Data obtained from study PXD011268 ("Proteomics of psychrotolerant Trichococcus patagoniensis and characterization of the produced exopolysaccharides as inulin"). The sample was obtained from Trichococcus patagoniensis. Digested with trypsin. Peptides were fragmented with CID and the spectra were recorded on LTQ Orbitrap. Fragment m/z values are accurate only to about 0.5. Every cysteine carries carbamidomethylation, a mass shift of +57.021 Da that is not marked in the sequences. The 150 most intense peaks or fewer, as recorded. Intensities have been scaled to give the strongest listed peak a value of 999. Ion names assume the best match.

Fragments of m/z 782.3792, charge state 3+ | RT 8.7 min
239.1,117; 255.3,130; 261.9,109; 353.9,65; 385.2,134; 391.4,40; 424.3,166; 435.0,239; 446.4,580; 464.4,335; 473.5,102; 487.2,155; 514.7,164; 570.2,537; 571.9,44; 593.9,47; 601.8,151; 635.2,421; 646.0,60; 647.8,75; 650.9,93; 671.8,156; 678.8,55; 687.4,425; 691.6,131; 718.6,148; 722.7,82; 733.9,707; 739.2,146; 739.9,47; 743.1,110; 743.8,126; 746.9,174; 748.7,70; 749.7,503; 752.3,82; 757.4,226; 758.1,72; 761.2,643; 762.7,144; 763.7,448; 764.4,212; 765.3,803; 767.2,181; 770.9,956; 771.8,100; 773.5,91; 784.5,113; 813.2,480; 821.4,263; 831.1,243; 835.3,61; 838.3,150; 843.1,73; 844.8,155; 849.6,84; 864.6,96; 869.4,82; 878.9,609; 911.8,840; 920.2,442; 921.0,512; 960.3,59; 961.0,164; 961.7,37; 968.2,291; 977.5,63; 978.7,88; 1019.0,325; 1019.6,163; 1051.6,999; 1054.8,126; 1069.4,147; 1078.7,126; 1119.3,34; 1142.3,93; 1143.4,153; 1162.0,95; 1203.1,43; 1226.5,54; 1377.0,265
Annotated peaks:
391.4 b4
473.5 y4
487.2 b5-H2O
514.7 y10++
570.2 y5
571.9 y12++
678.8 b14-H2O++
733.9 b22+++
752.3 b15++
757.4 y15++
763.7 y22+++
844.8 b17++
921.0 y18++
1051.6 y20++
Candidates:
* GSVM[+15.9949]NPN[+0.9840]DHPHGGGEGKSPIGRK (40%)
* GSVM[+15.9949]NPNDHPHGGGEGKSPIGRK isolated at M+1 (30%)
* GSVM[+15.9949]N[+0.9840]PNDHPHGGGEGKSPIGRK (10%)
* something unlisted (20%)
Neutral mass: 2344.116 Da